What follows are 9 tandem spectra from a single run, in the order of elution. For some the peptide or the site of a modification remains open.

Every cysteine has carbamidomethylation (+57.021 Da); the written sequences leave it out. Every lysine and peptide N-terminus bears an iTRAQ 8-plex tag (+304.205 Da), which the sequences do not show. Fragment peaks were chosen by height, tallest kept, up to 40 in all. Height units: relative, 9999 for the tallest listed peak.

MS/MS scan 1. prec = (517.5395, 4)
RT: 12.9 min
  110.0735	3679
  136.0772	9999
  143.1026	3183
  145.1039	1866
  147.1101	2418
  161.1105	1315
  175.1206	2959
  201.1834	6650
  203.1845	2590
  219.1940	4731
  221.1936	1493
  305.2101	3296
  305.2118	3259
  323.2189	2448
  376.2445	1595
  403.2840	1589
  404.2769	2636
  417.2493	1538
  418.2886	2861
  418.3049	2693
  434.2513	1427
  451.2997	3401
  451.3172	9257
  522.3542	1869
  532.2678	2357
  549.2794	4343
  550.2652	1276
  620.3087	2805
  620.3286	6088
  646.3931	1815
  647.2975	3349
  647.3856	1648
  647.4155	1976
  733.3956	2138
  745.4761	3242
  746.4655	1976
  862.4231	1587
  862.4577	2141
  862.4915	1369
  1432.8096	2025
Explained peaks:
175.1206 → y1
305.2118 → intact tag
417.2493 → y3
418.2886 → b1
532.2678 → y4
647.2975 → y5
Possible sequences:
1. IVKEENVDDIER	0.90
Calculated monoisotopic mass: 2066.1469 Da | Backbone bonds with an ion: 5 of 11

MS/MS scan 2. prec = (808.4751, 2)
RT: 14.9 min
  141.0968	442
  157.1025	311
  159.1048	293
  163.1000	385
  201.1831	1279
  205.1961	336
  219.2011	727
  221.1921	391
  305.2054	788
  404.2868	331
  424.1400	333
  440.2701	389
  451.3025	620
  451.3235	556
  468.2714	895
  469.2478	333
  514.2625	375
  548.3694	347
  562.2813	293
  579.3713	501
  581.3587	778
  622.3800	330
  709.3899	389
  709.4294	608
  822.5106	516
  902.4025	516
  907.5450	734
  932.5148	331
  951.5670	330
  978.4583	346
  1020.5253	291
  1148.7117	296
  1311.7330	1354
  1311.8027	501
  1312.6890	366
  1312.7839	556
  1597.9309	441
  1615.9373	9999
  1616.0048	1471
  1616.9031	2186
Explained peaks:
451.3235 → y1
468.2714 → b1
579.3713 → y3
581.3587 → b2
709.4294 → b3
822.5106 → b4
907.5450 → y6
1148.7117 → y8
Possible sequences:
1. YLQLQSGAK	0.99
Calculated monoisotopic mass: 1614.9555 Da | Backbone bonds with an ion: 6 of 8

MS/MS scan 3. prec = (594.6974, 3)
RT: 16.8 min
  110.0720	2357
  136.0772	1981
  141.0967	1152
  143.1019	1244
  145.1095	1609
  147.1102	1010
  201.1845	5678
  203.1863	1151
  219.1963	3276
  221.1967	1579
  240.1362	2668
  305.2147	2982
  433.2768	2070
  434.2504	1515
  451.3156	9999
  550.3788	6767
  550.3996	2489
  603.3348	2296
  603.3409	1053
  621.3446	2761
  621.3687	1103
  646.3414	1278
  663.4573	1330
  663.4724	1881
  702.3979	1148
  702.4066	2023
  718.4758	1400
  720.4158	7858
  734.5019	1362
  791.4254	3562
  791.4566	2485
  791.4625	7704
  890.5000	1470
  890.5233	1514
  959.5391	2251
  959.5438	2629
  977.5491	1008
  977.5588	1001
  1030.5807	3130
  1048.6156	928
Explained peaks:
433.2768 → b1
451.3156 → y1
550.3788 → y2
603.3409 → b3-H2O
621.3446 → b3
663.4724 → y3
702.4066 → b4-H2O
720.4158 → b4
734.5019 → y4
791.4566 → b5
890.5233 → b6
959.5438 → b7-H2O
977.5588 → b7
1030.5807 → b8-H2O
Possible sequences:
1. QSTVAVSAALVK	0.99
Calculated monoisotopic mass: 1781.0872 Da | Backbone bonds with an ion: 10 of 11

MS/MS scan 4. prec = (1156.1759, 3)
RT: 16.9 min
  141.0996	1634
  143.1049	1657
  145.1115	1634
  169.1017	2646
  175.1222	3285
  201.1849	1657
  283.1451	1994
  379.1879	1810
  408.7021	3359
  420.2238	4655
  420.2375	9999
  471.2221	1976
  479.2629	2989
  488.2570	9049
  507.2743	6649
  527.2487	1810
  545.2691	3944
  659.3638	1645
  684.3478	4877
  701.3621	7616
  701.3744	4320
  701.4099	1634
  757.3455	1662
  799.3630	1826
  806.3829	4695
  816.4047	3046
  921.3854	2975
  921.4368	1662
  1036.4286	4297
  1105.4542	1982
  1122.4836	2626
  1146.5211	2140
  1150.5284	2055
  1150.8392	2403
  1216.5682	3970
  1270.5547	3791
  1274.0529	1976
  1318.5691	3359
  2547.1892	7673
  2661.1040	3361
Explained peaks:
175.1222 → y1
408.7021 → y7 2+
420.2375 → b1
471.2221 → y4-NH3
507.2743 → b2
684.3478 → y6-NH3
701.3744 → y6
799.3630 → y7-NH3
806.3829 → b5
816.4047 → y7
1105.4542 → b8-NH3
1122.4836 → b8
1150.5284 → parent-NH3 3+
1216.5682 → y24 2+
1318.5691 → y12-NH3
Possible sequences:
1. DSPSDDNSFPAAGGPANQVAFEGDDGRPSER	0.90
Calculated monoisotopic mass: 3465.5612 Da | Backbone bonds with an ion: 8 of 30

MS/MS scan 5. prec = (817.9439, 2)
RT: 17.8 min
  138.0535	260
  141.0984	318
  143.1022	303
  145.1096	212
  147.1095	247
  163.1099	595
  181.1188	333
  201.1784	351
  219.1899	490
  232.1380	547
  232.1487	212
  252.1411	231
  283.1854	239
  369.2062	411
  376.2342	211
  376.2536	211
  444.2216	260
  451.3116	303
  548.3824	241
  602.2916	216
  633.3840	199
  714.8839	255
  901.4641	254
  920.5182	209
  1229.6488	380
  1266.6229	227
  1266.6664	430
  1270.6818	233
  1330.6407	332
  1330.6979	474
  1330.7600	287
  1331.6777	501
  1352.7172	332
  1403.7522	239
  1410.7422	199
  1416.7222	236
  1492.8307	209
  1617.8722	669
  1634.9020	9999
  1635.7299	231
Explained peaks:
232.1380 → y2
444.2216 → y4
602.2916 → y6
633.3840 → b4
901.4641 → y9
920.5182 → b7
1229.6488 → y13
1403.7522 → b12
Possible sequences:
1. TGGLTVSLASPDGR	0.90
Calculated monoisotopic mass: 1633.8942 Da | Backbone bonds with an ion: 7 of 13

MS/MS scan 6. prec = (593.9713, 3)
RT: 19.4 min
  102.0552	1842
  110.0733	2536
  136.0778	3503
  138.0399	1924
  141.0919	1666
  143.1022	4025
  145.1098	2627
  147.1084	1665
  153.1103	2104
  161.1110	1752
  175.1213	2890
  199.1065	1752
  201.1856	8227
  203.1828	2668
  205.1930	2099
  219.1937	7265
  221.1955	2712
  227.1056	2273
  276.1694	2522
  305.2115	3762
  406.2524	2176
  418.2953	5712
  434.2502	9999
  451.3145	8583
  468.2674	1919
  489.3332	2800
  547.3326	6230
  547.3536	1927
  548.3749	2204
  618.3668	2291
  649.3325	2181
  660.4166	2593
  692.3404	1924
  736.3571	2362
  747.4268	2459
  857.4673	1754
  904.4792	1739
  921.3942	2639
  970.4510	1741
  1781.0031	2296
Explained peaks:
102.0552 → imm. E
175.1213 → y1
276.1694 → y2
305.2115 → intact tag
406.2524 → b1
649.3325 → y5
736.3571 → y6
970.4510 → y8
Possible sequences:
1. TTTTTSFSPFETR	0.90
Calculated monoisotopic mass: 1778.8993 Da | Backbone bonds with an ion: 6 of 12

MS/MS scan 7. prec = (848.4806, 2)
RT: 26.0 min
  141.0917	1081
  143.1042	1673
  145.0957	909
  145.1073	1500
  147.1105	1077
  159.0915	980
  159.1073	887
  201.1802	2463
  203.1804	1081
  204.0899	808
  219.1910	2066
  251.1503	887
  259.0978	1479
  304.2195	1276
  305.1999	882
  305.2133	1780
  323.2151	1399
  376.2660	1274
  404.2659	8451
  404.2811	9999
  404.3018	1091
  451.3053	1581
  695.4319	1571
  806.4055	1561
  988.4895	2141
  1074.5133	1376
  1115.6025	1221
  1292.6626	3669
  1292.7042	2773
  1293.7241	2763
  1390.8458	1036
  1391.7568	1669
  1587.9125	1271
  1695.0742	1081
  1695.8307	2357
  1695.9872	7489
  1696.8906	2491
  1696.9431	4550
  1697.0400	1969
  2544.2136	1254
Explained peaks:
305.2133 → intact tag
404.2811 → b1
695.4319 → y3
1292.7042 → y9
1695.9872 → parent
Possible sequences:
1. VPGLTNDLMK	0.40

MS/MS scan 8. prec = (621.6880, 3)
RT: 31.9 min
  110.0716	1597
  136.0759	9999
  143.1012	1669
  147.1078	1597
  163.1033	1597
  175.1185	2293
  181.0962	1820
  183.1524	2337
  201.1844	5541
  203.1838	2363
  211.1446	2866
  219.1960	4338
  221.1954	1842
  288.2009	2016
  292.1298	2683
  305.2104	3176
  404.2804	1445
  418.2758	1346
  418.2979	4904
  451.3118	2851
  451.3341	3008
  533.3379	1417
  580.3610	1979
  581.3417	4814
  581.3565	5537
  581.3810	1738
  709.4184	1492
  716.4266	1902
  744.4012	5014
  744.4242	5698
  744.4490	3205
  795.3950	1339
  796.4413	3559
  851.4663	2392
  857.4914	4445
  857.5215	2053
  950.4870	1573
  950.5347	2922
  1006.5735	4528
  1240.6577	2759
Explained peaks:
136.0759 → imm. Y
305.2104 → intact tag
418.2979 → b1
451.3118 → y1
580.3610 → y2
581.3565 → b2
716.4266 → a3
744.4242 → b3
796.4413 → y4
857.5215 → b4
1006.5735 → y6
Possible sequences:
1. IYYLPLSEEK	0.99
Calculated monoisotopic mass: 1862.0651 Da | Backbone bonds with an ion: 7 of 9

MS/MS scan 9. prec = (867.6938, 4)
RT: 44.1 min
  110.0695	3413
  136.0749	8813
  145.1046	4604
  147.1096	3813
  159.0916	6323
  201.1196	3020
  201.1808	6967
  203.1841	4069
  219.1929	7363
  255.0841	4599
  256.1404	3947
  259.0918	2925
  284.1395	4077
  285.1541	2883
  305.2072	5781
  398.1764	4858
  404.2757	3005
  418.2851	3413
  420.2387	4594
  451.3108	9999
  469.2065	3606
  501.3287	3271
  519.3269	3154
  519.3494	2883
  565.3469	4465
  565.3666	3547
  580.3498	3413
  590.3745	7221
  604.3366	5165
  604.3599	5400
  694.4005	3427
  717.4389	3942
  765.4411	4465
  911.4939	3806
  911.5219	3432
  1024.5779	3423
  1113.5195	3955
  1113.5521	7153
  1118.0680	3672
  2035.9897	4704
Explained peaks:
110.0695 → imm. H
136.0749 → imm. Y
159.0916 → imm. W
285.1541 → GIN internal
451.3108 → y1
501.3287 → b2-H2O
519.3494 → b2
565.3666 → y2
590.3745 → b3
694.4005 → y3
765.4411 → y4
911.5219 → b6
1024.5779 → b7
1118.0680 → b18 2+
Possible sequences:
1. TLATYGINAVCTHLGCVVPWNAAENK	0.90
Calculated monoisotopic mass: 3466.7951 Da | Backbone bonds with an ion: 9 of 25

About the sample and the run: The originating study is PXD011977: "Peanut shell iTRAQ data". Species: Arachis hypogaea. Recorded for this sample: run type: fraction series; material: shell; extract: high-pH reversed-phase peptide fraction; itraq channels: mixed treatment conditions. Proteins were proteolysed with trypsin. The mass spectrometer was TripleTOF 5600.